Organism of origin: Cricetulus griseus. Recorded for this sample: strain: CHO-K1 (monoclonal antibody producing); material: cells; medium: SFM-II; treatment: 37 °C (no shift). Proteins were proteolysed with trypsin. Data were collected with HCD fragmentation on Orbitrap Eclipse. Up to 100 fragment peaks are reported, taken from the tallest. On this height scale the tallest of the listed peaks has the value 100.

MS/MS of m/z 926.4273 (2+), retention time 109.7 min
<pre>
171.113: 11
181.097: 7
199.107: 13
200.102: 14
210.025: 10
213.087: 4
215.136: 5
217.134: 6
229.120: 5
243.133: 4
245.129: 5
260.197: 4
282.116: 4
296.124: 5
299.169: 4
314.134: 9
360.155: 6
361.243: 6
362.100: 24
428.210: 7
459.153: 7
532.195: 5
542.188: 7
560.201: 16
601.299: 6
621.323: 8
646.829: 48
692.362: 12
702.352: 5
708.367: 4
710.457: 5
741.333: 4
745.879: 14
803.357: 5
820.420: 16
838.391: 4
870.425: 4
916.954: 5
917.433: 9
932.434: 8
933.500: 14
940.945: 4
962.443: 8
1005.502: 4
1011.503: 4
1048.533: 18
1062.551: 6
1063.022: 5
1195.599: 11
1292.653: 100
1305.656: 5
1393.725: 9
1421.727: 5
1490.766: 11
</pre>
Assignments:
- y2, 260.197
- y3, 361.243
- y5, 621.323
- y6, 692.362
- y7, 820.420
- y8, 933.500
- y9, 1048.533
- y10, 1195.599
- y11, 1292.653
- y11^2, 646.829
- y13^2, 745.879
- b3, 362.100
- b4, 459.153
- b5, 560.201
- b5-H2O, 542.188
- internal PT-CO, 171.113
- internal PT-H2O, 181.097
- internal PT, 199.107
- internal QA, 200.102
- internal DP, 213.087
- internal PF-CO, 217.134
- internal PF, 245.129
- internal DPT-H2O, 296.124
- internal DPT, 314.134
- internal PFD, 360.155
- internal DIQA, 428.210
- internal PFDIQ, 601.299
First choice: MDDPTPFDIQAEMTLK 99%
Elemental formula: C80H126N18O28S2; Mass error: -1.6 ppm; Protein match: Carbonyl reductase (NADPH) (CHO-CR, Q9JJN7); Taxon: Cricetulus griseus